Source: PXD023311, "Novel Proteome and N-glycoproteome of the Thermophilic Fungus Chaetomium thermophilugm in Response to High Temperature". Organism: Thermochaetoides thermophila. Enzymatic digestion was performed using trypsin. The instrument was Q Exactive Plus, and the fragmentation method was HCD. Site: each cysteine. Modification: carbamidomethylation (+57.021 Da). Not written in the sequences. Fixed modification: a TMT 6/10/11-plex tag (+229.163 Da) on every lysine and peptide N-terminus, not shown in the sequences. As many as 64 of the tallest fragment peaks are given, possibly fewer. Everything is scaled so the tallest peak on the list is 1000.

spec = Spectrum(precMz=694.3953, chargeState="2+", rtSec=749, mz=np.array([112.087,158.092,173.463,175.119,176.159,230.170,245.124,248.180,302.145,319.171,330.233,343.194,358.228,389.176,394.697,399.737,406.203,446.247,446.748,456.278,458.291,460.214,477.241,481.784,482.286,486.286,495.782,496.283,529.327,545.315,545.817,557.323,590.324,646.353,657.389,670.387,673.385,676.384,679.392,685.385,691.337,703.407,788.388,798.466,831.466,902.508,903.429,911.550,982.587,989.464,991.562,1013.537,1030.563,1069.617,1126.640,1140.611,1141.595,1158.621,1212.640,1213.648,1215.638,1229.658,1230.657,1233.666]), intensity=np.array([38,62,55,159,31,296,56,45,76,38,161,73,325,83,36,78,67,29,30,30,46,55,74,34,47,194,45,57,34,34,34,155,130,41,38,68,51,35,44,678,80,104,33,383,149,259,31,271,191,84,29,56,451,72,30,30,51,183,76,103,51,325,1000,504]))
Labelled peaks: y1 (175.119); y3 (319.171); y4 (406.203); y5 (477.241); y6 (590.324); y7 (703.407); y8 (831.466); y9 (902.508); y10 (1030.563); b1 (358.228); b2 (486.286); b3 (557.323); b4 (685.385); b5 (798.466); b6 (911.550); b7 (982.587); b8 (1069.617); b9 (1126.640); y1-NH3 (158.092); y2-NH3 (245.124); y3-NH3 (302.145); y4-NH3 (389.176); y5-NH3 (460.214); y10-NH3 (1013.537); a1 (330.233); a2 (458.291); a3 (529.327); a4 (657.389); R-NH3 immonium (112.087); whole tag (230.170)
Hits:
  QQAQILASGSR: very strong, 99%
Chemical formula: C55[13C]4H103N18[15N]O19; Precursor error: -1.6 ppm; Explained intensity: 58%; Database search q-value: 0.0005; Order not shown by the fragments: none